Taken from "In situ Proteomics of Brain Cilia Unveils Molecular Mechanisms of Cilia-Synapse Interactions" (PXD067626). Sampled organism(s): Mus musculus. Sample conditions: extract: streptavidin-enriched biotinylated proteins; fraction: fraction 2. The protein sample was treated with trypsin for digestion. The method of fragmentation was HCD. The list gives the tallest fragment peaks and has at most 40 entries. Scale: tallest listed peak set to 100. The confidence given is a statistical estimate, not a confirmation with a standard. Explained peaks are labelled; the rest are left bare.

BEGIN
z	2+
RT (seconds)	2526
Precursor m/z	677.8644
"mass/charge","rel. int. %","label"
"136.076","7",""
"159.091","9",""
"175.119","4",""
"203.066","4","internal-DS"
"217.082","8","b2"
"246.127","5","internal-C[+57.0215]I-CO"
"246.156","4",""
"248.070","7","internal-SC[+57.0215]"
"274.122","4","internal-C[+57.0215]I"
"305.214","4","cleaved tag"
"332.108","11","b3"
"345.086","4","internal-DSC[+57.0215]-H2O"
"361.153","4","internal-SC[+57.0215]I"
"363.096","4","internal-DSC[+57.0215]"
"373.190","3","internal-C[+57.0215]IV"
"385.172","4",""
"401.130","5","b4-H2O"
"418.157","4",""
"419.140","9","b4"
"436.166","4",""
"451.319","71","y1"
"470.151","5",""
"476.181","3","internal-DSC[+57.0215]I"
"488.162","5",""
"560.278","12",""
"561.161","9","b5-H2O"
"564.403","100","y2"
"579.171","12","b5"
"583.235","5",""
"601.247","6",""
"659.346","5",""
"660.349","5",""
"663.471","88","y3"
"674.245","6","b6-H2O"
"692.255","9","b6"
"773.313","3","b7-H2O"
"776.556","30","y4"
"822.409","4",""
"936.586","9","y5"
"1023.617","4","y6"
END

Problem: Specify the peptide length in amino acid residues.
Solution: Residues: 9.

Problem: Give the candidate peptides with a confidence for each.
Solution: TDDSC[+57.0215]IVLK[+304.2071]
P(correct): 0.99
Could also be: none

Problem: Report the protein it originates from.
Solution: Armadillo repeat-containing protein 8 (Armc8, Q9DBR3), residues 271 to 279.

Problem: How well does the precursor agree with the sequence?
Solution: Calculated m/z 677.8640 implies an error of +0.6 ppm.

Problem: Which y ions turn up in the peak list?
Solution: y1, y2, y3, y4, y5 and y6.